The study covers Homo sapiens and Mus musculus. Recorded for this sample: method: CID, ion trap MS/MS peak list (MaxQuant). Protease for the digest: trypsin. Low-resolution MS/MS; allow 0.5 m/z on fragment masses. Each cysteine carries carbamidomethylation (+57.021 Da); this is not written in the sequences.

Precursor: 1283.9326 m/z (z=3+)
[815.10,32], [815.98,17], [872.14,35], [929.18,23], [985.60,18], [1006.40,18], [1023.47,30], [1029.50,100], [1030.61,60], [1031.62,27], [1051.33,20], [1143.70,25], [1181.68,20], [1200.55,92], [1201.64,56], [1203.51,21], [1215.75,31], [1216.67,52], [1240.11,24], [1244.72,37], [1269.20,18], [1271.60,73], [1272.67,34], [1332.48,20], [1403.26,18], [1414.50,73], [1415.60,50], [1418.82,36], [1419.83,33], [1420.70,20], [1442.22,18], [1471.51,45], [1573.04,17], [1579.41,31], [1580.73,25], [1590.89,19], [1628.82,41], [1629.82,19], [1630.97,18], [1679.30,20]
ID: SMM(+15.99)QSLSQNPDLAAQMMLNNPLFAGNPQLQEQMR
Conf.: 45%
Other contenders: SM(+15.99)MQSLSQNPDLAAQMMLNNPLFAGNPQLQEQMR, 45%
The fragments leave the site open.
Protein: Ubiquilin-1 (UBQLN1, Q9UMX0) | Position in protein: 402-435 | Organism: Homo sapiens | Neutral mass: 3848.776 Da
Labelled peaks for the first candidate:
1029.50 → y8
1143.70 → y9 +N
1200.55 → y10 +G
1271.60 → y11 +A
1418.82 → y12 +F
1628.82 → y14 +PL
815.10 → y14^2
872.14 → y15^2 +N
929.18 → y16^2 +N
985.60 → y17^2 +L
1051.33 → y18^2 +M
1414.50 → y25^2
1471.51 → y26^2 +N
1679.30 → y30^2
1023.47 → b9
1580.73 → b29^2
1006.40 → b9-NH3
1030.61 → y8 isotope
1201.64 → y10 isotope
1272.67 → y11 isotope
1419.83 → y12 isotope
1629.82 → y14 isotope